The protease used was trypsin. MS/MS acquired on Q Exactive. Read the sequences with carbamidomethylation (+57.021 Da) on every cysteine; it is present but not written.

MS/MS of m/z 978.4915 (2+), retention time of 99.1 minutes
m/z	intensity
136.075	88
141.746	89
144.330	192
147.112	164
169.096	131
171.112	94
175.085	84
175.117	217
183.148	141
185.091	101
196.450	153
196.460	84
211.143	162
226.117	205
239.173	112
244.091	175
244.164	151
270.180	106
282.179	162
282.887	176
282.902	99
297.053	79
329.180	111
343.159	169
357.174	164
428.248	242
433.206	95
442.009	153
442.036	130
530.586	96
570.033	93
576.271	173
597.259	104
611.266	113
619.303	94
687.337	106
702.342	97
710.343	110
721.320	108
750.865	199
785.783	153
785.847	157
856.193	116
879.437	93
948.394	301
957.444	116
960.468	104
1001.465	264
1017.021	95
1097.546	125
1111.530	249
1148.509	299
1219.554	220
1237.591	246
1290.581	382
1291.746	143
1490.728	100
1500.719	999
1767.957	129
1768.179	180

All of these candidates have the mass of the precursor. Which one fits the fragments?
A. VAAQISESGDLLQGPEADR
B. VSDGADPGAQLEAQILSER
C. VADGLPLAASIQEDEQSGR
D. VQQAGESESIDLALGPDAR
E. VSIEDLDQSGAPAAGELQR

Candidate C, VADGLPLAASIQEDEQSGR. b and y ions matched to peaks: 2 for A, 1 for B, 11 for C, 1 for D and 1 for E.

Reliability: almost certain
Interpreted peaks: y14 at 1500.719 | y12 at 1290.581 | y8 at 948.394 | y10 at 1148.509 | y11 at 1219.554 | y1 at 175.117 | y14^2 at 750.865 | internal ADG at 244.091 | y5 at 576.271 | b4 at 343.159 | internal ADGL at 357.174 | internal PLA at 282.179 | internal SIQ at 329.180 | y13^2 at 702.342 | b2 at 171.112